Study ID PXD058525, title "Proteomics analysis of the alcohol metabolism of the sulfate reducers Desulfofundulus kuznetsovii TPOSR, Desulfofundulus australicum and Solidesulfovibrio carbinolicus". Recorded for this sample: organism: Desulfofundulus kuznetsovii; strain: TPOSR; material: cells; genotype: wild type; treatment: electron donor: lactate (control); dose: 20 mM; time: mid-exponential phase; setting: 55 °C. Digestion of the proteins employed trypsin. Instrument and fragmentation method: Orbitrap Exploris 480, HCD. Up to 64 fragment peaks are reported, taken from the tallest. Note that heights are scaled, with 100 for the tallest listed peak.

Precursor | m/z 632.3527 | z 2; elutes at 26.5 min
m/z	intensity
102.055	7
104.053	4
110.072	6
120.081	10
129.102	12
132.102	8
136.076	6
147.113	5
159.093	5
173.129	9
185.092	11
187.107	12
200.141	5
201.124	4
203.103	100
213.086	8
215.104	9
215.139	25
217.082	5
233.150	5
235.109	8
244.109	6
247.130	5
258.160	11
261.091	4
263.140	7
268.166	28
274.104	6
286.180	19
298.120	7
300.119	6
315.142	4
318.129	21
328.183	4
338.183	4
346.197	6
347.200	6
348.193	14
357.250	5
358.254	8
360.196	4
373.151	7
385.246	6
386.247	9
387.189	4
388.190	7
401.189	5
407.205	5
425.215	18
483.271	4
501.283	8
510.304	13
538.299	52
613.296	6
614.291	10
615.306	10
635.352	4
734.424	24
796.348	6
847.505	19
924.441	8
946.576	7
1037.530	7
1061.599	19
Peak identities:
y2: 203.10
y3: 318.13
b2: 201.12
b4: 425.22
b5: 538.30
b6: 635.35
b7: 734.42
b8: 847.51
b9: 946.58
b10: 1061.60
y2-H2O: 185.09
y3-H2O: 300.12
b4-H2O: 407.21
a2: 173.13
a5: 510.30
int(VD-CO): 187.11
int(DP): 213.09
int(VD): 215.10
int(LSH): 338.18
Imm-H: 110.07
Candidate: SLSHLPVIVDPS (very strong)
Mods: none
Molecular formula: C57H94N14O18
Error: +3.0 ppm
Bonds covered: 8 of 11
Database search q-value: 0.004
Measured neutral mass: 1262.691 Da
Residues the ladder does not order: S1-L2, S3-H4, P11-S12